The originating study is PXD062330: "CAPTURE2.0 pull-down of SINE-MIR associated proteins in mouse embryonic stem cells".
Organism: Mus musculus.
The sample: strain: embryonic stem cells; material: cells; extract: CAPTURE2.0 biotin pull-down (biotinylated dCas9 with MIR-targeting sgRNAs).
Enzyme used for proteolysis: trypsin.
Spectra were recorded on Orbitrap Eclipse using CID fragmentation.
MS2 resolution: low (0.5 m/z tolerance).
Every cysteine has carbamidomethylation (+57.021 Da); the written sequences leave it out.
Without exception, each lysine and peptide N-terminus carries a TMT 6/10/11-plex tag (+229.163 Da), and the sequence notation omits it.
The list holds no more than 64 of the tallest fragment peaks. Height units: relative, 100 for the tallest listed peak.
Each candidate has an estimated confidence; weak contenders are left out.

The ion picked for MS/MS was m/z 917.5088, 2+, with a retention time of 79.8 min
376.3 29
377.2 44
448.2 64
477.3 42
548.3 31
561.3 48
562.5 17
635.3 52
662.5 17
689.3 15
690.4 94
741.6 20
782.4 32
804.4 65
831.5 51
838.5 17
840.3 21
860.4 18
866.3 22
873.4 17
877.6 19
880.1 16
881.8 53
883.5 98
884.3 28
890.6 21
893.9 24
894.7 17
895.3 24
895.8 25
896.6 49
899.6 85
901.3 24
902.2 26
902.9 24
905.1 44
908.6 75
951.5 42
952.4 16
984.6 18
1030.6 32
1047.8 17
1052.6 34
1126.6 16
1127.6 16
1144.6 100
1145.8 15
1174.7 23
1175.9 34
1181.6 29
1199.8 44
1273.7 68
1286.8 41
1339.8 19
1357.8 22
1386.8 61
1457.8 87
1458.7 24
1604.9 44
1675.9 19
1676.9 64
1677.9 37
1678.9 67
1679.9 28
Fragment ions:
- y8, 1144.6
- y6, 883.5
- b4, 690.4
- y11, 1457.8
- precursor-H2O^2, 908.6
- y9, 1273.7
- b5, 804.4
- b2, 448.2
- y10, 1386.8
- y4, 635.3
- b3, 561.3
- b1, 377.2
- b8, 1199.8
- b6, 951.5
- y2, 477.3
- b7, 1052.6
- y5, 782.4
- y7, 1030.6
- y3, 548.3
- y1, 376.3
- b8-H2O, 1181.6
- y6 M+1, 884.3
- b10, 1357.8
- b10-H2O, 1339.8
- a4, 662.5
- b3 M+1, 562.5
- b6 M+1, 952.4
- y8-NH3, 1127.6
- y8-H2O, 1126.6
- y8 M+1, 1145.8
Assignment: FALENFTFSATK
Confidence in the match: near certain, 99%
Modified residues: only the fixed ones; Calculated mass: 1833.0078 Da; Taxon: Mus musculus; Precursor neutral mass: 1833.003 Da; Order taken from the database: none